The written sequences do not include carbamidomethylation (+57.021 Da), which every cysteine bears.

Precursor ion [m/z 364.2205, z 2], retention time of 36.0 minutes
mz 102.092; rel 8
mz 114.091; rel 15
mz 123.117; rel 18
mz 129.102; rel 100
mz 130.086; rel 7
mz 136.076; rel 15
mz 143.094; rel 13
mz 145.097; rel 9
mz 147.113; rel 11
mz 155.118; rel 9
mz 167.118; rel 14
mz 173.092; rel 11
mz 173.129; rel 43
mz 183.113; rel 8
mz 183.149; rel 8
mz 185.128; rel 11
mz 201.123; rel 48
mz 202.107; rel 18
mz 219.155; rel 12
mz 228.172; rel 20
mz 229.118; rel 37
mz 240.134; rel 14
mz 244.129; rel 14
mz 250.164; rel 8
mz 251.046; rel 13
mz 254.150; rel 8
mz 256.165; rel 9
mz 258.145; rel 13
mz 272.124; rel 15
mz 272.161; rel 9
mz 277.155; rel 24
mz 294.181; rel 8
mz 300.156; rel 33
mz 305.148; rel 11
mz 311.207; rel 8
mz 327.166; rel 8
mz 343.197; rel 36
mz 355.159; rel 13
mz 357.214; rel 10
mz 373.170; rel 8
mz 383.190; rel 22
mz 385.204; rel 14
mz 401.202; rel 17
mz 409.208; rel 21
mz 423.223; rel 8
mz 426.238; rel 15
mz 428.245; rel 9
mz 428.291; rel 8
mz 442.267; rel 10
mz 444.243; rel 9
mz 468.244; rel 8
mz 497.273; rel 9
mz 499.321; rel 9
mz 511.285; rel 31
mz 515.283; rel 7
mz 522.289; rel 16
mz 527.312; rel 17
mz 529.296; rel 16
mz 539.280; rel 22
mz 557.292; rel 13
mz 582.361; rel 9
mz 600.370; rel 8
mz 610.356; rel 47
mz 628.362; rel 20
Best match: LATALQ[Ammonia-loss]K
Estimated confidence: 40%
Labelled peaks:
  129.10 y1-H2O
  130.09 y1-NH3
  147.11 y1
  167.12 b2-H2O
  185.13 b2
  240.13 y2-H2O
  258.15 y2
  272.16 y5^2+
  357.21 b4
  442.27 y4

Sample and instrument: organism=Homo sapiens. Experimental condition: material: HDL from plasma; clinical group: hemodialysis, non-diabetic. Peptides were produced with trypsin as the protease. Instrument for these spectra: Q Exactive.